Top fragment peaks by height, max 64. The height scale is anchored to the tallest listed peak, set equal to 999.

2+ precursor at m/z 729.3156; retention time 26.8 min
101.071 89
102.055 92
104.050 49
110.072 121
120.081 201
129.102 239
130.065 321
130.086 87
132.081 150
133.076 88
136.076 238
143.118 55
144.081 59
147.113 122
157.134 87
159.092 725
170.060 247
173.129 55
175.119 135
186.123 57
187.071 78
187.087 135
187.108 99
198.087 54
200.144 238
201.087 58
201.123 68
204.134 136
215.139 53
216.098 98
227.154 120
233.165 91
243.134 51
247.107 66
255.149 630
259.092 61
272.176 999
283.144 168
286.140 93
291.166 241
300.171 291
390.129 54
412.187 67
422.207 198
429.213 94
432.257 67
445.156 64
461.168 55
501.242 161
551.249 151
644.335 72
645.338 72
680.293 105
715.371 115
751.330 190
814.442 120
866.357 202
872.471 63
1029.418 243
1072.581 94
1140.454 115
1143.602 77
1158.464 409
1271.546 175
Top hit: WLEYDAEEMSGK, 0.99
Chemical formula: C64H92N14O23S | Cleavages seen: 11 of 11 | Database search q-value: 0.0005 | Protein match: Small ribosomal subunit protein uS4 (rpsD, A3DJK0) | Protein positions: 172-183 | Order not shown by the fragments: none
Identified fragments: 102.06 (imm(E)), 129.10 (y1-H2O), 130.09 (y1-NH3), 136.08 (imm(Y)), 147.11 (y1), 159.09 (imm(W)), 186.12 (y2-H2O), 187.07 (internal DA), 187.11 (y2-NH3), 201.09 (internal AE), 204.13 (y2), 215.14 (internal LE-CO), 243.13 (internal LE), 259.09 (internal EE), 272.18 (a2), 291.17 (y3), 300.17 (b2), 422.21 (y4), 429.21 (b3), 445.16 (internal DAEE), 461.17 (internal AEEM), 551.25 (y5), 680.29 (y6), 751.33 (y7), 866.36 (y8), 1029.42 (y9), 1140.45 (y10-H2O), 1158.46 (y10), 1271.55 (y11)

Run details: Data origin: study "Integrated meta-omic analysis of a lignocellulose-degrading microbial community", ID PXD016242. Conditions of this sample: organism: SEM1b microbial consortium (Ruminiclostridium thermocellum, Coprothermobacter proteolyticus, Methanothermobacter thermautotrophicus and others); material: cells from culture; medium: spruce cellulose medium; time: 13 h. The peptides result from digestion with trypsin. Spectra were acquired by HCD fragmentation; the instrument was Q Exactive.